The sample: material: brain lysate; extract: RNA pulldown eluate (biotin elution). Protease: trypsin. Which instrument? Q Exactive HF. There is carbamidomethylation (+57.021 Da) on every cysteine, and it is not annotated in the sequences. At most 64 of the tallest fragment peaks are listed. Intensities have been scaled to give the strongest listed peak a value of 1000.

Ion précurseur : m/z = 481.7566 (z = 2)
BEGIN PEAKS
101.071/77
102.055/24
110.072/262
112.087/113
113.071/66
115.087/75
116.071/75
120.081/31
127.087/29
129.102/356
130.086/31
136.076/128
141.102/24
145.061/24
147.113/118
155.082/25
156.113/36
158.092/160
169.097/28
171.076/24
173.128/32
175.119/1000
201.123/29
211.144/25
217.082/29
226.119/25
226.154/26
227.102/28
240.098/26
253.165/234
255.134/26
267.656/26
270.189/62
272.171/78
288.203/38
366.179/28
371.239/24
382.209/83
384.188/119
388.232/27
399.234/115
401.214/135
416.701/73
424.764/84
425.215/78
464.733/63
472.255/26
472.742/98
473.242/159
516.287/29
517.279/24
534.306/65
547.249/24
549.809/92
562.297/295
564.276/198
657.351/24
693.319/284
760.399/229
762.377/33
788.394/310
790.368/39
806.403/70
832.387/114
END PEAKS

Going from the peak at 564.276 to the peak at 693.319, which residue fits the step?
The residue mass of glutamate (E) is 129.043, which matches the gap of 129.043.

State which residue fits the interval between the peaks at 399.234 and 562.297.
Here the gap is 163.063, a match for tyrosine (Y) with its residue mass of 163.063.

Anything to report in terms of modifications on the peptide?
The answer is no.

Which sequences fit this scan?
IREYPER [95%]

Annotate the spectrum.
102.06 immonium E, 112.09 immonium R-NH3, 136.08 immonium Y, 158.09 y1-NH3, 175.12 y1, 227.10 internal PE, 253.17 b2-NH3, 270.19 b2, 371.24 a3, 382.21 b3-NH3, 384.19 y3-NH3, 399.23 b3, 401.21 y3, 416.70 y6-NH3 2+, 425.22 y6 2+, 473.24 p-NH3 2+, 534.31 a4, 547.25 y4-NH3, 562.30 b4, 564.28 y4, 693.32 y5, 760.40 a6, 788.39 b6, 832.39 y6-NH3

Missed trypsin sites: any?
Uncut after R2; total 1.

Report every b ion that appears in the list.
b2, b3, b4 and b6.